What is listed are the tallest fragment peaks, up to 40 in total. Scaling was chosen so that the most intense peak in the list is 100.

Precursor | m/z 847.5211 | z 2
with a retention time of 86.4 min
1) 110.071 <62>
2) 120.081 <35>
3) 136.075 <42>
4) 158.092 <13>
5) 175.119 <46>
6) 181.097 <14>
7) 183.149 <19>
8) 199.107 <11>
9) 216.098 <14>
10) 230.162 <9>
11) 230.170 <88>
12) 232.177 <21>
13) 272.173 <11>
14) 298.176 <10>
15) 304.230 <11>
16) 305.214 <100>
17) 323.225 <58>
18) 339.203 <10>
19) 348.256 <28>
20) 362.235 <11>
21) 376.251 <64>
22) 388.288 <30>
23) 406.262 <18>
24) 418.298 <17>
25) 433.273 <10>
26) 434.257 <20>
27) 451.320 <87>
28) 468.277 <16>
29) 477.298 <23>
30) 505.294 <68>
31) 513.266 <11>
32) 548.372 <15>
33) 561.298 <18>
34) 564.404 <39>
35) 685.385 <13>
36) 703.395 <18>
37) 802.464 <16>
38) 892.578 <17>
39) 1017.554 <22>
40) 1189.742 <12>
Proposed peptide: [TMTpro]-AEPTVTNILK[TMTpro]
Confidence: 99%
PTMs: a TMTpro tag on the N-terminus and a TMTpro tag on K10 | Formula: C64[13C]14H134N14[15N]4O22 | Mass error: +0.3 ppm | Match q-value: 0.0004 | Species: Mus musculus | Neutral mass: 1693.028 Da
What each peak is: 298.176 internal PTV | 305.214 tag ion | 348.256 a1 | 376.251 b1 | 451.320 y1 | 477.298 a2 | 505.294 b2 | 513.266 internal PTVTN | 564.404 y2 | 685.385 b4-H2O | 703.395 b4 | 802.464 b5 | 892.578 y5 | 1017.554 b7 | 1189.742 y8

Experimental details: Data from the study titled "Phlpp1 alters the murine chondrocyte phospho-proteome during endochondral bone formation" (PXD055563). Sample: Mus musculus. The sample: material: chondrocytes; extract: total protein (unenriched); fraction: 08. Protease: trypsin. MS used: Orbitrap Fusion Lumos.